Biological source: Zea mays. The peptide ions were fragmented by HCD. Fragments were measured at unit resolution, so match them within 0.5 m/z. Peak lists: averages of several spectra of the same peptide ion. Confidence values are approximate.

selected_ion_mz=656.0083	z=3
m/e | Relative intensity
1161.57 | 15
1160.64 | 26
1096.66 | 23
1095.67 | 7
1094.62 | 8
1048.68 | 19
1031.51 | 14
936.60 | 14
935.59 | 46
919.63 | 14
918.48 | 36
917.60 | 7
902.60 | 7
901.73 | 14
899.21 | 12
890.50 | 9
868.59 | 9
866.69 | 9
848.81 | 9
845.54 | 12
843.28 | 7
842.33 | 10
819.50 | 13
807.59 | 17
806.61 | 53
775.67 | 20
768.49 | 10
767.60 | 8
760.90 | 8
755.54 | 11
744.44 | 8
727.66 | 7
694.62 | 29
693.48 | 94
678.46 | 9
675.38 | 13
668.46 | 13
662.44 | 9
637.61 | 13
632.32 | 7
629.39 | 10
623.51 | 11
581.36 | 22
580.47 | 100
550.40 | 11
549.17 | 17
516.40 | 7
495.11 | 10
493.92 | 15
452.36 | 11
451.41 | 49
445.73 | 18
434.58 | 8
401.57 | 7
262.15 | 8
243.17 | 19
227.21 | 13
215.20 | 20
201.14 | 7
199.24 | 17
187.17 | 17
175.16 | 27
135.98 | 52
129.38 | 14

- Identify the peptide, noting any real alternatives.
  YNM(+15.99)LHSGVLELLEYIR (99%)

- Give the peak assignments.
    135.98 immonium Y
  175.16 y_1
  451.41 y_3
  452.36 y_3 isotope
  580.47 y_4
  581.36 y_4 isotope
  637.61 b_11 2+ or y_11-H2O 2+
  675.38 b_5
  693.48 y_5
  694.62 y_5 isotope
  744.44 b_6-H2O
  806.61 y_6
  807.59 y_6 isotope
  819.50 b_7
  917.60 y_7-H2O
  918.48 b_8
  919.63 b_8 isotope
  935.59 y_7
  936.60 y_7 isotope
  1031.51 b_9
  1048.68 y_8
  1160.64 b_10
  1161.57 b_10 isotope

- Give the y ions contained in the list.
  y1, y3, y4, y5, y6, y7 and y8.

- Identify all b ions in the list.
  b5, b7, b8, b9 and b10.

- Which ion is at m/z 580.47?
  m/z 580.47 = y_4; the last 4 residues (EYIR), charge 1+.